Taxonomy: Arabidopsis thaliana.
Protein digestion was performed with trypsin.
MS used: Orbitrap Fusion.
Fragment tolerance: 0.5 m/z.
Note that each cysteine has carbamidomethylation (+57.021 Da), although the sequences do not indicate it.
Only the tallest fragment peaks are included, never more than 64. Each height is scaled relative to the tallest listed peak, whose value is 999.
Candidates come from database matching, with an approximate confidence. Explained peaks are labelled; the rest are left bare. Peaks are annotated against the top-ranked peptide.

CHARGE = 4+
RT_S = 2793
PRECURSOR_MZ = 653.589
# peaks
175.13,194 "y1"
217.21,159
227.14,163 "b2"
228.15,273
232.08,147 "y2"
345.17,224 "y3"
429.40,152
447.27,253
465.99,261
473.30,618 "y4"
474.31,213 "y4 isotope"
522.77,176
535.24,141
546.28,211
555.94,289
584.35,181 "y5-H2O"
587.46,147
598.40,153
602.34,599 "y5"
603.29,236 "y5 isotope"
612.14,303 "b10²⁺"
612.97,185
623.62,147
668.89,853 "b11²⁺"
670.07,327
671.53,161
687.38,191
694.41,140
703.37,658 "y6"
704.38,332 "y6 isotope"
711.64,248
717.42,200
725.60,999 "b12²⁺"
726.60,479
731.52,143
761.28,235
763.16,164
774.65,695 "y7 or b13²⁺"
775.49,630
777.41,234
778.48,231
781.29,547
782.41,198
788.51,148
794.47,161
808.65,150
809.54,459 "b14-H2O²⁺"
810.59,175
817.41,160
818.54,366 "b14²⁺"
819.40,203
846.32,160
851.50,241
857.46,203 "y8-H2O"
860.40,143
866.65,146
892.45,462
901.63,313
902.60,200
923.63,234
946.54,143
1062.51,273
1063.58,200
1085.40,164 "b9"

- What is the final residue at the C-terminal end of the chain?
  It is arginine (R).

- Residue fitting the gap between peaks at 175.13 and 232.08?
  Gap: 56.95 | Match: glycine (G) | Residue mass: 57.02

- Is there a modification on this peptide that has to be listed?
  No, there is none to report.

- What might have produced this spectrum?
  {"LLLHGVCEYHNLVSTTATEQIGR": "99%"}

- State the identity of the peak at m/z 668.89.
  The ion b11²⁺ gives the peak at m/z 668.89; it corresponds to the first 11 residues (LLLHGVCEYHN), charge 2+.

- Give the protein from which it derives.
  R3H domain protein (At1g03250, F4I0U6), residues 193 to 215.